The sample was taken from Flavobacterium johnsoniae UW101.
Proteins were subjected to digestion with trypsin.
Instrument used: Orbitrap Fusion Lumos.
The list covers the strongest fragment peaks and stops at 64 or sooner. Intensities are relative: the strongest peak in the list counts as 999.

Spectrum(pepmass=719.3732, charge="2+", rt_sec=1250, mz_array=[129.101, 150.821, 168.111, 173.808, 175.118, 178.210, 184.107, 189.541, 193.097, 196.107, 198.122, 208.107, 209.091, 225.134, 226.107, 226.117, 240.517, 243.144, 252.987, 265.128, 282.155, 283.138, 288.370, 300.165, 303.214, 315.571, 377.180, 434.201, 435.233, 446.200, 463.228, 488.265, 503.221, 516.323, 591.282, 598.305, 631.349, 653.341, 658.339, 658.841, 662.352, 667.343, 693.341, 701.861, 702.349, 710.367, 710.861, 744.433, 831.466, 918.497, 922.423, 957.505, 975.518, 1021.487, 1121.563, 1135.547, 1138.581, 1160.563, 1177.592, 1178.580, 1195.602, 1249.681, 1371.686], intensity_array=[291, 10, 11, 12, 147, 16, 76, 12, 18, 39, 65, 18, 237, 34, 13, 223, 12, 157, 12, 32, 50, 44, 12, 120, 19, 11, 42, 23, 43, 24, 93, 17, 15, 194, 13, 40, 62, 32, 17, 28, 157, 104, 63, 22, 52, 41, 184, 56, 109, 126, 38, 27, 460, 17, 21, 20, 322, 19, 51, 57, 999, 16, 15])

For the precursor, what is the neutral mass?
It is 1436.732 Da, since (m/z − 1.00728) × 2 gives that value.

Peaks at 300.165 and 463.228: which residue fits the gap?
The step is 163.063; tyrosine (Y) has residue mass 163.063 and matches it.

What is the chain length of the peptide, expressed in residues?
It has 13 residues.

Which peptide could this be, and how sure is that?
NKGYGSSIDNVKR
P(correct): 99%
Also possible: none

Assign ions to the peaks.
  175.118 y1
  303.214 y2
  516.323 y4
  631.349 y5
  744.433 y6
  831.466 y7
  918.497 y8
  975.518 y9
  488.265 y9++
  1138.581 y10
  1195.602 y11
  598.305 y11++
  662.352 y12++
  243.144 b2
  300.165 b3
  463.228 b4
  922.423 b9
  957.505 y9-H2O
  1121.563 y10-NH3
  1177.592 y11-H2O
  1178.580 y11-NH3
  653.341 y12-H2O++
  225.134 b2-H2O
  226.117 b2-NH3
  282.155 b3-H2O
  283.138 b3-NH3
  446.200 b4-NH3
  503.221 b5-NH3
  435.233 a4
  710.367 prec-H2O++
  710.861 prec-NH3++

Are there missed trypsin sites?
Missed after K2 and K12; count 2.